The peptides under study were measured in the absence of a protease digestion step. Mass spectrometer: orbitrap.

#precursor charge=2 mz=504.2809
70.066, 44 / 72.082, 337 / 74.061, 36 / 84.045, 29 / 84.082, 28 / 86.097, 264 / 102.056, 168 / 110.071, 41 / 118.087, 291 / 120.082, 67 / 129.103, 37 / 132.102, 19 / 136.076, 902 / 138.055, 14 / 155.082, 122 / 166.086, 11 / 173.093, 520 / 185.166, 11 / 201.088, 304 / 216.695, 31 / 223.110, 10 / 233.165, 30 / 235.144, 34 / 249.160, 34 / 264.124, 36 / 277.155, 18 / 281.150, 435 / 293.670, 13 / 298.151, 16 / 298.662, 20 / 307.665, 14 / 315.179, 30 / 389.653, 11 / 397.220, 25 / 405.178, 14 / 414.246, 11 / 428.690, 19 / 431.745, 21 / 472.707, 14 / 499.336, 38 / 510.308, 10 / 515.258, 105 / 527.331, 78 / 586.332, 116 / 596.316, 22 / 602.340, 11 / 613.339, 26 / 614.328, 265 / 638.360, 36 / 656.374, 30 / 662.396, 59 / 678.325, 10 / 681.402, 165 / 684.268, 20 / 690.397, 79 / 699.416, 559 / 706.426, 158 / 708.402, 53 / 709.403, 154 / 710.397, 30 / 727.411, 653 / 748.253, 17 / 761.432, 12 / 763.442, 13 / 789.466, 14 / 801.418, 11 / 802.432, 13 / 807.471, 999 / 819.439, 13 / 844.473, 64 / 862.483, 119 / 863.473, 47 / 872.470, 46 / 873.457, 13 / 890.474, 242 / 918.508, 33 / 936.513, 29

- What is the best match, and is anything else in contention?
  1. AETGRVIYV, 0.99

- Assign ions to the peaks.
  72.08 is immonium V | 74.06 is immonium T | 84.05 is immonium E-H2O | 86.10 is immonium L/I | 102.06 is immonium E | 118.09 is y1 | 136.08 is immonium Y | 173.09 is a2 | 201.09 is b2 | 249.16 is internal IY-CO | 277.16 is internal IY | 281.15 is y2 | 298.66 is b6-H2O²⁺ | 307.67 is b6²⁺ | 315.18 is internal TGR | 414.25 is internal TGRV | 515.26 is b5 | 586.33 is a6 | 596.32 is b6-H2O | 614.33 is b6 | 699.42 is a7 | 706.43 is y6 | 709.40 is b7-H2O | 727.41 is b7 | 789.47 is y7-H2O | 807.47 is y7 | 862.48 is a8 | 872.47 is b8-H2O | 890.47 is b8 | 918.51 is y8-H2O | 936.51 is y8

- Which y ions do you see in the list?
  y1, y2, y6, y7 and y8.

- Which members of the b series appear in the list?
  b2, b5, b6, b7 and b8.

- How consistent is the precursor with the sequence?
  The calculated m/z equals 504.2796; accordingly, the error equals +2.5 ppm.

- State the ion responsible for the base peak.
  m/z: 807.471 | Ion: y7 | Description: the last 7 residues (TGRVIYV), charge 1+